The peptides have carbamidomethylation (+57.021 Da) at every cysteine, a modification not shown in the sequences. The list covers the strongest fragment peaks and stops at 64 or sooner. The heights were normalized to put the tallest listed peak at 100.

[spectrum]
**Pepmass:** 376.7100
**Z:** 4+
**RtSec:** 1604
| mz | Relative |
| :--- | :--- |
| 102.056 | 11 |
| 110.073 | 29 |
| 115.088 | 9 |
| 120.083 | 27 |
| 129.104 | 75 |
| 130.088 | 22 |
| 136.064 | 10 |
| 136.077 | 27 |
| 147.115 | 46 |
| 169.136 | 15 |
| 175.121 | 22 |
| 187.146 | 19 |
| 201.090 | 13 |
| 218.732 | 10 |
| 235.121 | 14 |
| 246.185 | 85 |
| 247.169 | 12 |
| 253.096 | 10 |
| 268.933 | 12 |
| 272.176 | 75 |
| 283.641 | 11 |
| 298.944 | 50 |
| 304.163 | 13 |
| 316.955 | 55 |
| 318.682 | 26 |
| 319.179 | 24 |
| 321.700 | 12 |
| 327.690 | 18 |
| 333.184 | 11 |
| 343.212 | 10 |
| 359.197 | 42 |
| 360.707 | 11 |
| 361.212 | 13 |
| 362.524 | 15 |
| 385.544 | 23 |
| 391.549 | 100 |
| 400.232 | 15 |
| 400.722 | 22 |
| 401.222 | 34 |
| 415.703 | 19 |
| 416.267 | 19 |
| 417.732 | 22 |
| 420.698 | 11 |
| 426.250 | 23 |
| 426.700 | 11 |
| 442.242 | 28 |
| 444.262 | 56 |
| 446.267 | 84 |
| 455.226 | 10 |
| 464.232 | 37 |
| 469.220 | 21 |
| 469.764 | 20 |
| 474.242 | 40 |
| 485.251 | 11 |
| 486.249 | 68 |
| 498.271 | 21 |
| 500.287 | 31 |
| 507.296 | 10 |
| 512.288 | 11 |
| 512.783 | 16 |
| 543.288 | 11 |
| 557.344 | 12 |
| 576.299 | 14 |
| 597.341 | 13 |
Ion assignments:
mz,ion
272.176,y(2)
444.262,b(4)
474.242,y(8)++
401.222,y(3)
500.287,y(4)
442.242,y(8)-CH4SO++
426.250,b(4)-H2O
400.722,y(7)++
175.121,y(1)
416.267,a(4)
557.344,b(5)
102.056,immonium E
360.707,parent-CH4SO++++
343.212,b(3)
Putative peptide: RVSTLM[Oxidation]GDKVEPR [99%]
Mods: oxidation on M6
Calculated monoisotopic mass: 1502.7875 Da
Precursor mass error: +15.5 ppm
Intensity explained: 24%
Bonds covered: 8 of 12
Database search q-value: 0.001

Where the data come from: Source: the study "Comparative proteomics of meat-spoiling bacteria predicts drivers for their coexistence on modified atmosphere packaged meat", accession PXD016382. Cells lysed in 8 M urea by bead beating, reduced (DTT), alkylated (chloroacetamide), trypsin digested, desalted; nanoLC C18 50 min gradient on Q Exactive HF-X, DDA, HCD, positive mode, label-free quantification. Sample details: material: bacterial cells; medium: meat simulation medium; time: exponential growth phase. Proteins were subjected to digestion with trypsin. Acquired on Q Exactive HF-X with HCD.